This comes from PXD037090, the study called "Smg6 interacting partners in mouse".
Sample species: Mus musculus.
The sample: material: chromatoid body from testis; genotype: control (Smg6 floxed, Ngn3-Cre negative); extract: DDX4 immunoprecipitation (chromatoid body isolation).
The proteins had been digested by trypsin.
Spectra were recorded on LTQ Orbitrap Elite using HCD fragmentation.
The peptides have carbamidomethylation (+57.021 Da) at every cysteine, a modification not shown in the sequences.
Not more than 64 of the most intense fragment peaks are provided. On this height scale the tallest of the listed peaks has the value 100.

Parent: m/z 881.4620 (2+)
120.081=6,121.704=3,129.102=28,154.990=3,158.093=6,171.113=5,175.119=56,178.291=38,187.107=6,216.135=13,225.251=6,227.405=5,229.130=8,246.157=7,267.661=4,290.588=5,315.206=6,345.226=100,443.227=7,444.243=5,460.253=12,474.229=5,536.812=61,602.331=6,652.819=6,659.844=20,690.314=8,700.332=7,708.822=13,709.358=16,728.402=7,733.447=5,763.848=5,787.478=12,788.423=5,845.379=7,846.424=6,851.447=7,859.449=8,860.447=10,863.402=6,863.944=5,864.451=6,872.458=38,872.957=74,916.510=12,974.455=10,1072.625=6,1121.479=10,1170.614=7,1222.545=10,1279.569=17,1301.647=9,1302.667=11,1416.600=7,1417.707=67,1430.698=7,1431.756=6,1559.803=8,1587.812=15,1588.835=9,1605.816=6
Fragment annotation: 345.226 -> y3 | 872.957 -> parent-NH3^2+ | 1417.707 -> b12 | 536.812 -> y9^2+ | 175.119 -> y1 | 872.458 -> parent-H2O^2+ | 659.844 -> y11^2+ | 709.358 -> b12^2+ | 1587.812 -> b14 | 216.135 -> SK internal | 916.510 -> y8 | 460.253 -> y4 | 787.478 -> y7 | 1302.667 -> b11 | 1301.647 -> y11-NH3 | 229.130 -> y2-NH3 | 690.314 -> b6 | 1430.698 -> y12-NH3 | 246.157 -> y2 | 1170.614 -> y10-NH3 | 443.227 -> y4-NH3 | 315.206 -> b3 | 1072.625 -> y9 | 187.107 -> b2 | 846.424 -> b7 | 158.093 -> y1-NH3 | 444.243 -> b4 | 788.423 -> y13^2+ | 171.113 -> VA internal
Proposed sequence: VSKEMDRETLIDVAR
Confidence: 99%
Chemical formula: C73H128N22O26S
Theoretical neutral mass: 1760.9091 Da
Precursor mass error: +0.2 ppm
Explained intensity: 68%
Bond coverage: 10 of 14
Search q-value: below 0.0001
Protein match: T-complex protein 1 subunit zeta (Cct6a, P80317)
Protein positions: 139-153
Taxon: Mus musculus
Neutral mass: 1760.909 Da